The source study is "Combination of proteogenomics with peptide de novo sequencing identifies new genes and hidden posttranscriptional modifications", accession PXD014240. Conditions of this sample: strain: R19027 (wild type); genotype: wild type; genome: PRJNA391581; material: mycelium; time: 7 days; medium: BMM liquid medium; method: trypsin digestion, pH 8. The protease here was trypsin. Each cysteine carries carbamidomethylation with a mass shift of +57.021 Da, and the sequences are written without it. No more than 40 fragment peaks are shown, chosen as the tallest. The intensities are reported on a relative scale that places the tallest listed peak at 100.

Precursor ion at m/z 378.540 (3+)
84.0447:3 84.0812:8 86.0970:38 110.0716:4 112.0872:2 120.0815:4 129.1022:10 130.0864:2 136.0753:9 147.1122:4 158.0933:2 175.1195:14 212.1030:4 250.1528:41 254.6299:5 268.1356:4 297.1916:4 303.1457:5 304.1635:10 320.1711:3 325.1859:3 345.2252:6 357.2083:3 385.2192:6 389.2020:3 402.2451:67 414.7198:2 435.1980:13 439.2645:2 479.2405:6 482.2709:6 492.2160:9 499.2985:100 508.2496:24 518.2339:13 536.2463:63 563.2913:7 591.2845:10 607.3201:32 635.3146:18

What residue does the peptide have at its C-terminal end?
Residue: arginine (R).

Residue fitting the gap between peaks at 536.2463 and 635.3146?
Measured gap 99.0683 versus residue mass 99.0684: a match to valine (V).

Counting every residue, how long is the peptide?
It contains 10 residues.

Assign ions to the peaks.
175.1195,y1 +R
345.2252,y3 +GL
402.2451,y4 +G
499.2985,y5 +P
250.1528,y5^2+
320.1711,b2 +YR
435.1980,b3 +D
536.2463,b4 +T
635.3146,b5 +V
158.0933,y1-NH3
385.2192,y4-NH3
482.2709,y5-NH3
303.1457,b2-NH3
518.2339,b4-H2O
508.2496,a4
607.3201,a5
212.1030,int. PGG
325.1859,int. PGGL
86.0970,immonium L/I
112.0872,immonium R-NH3
136.0753,immonium Y

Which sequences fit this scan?
YRDTVPGGLR
P(correct): 99%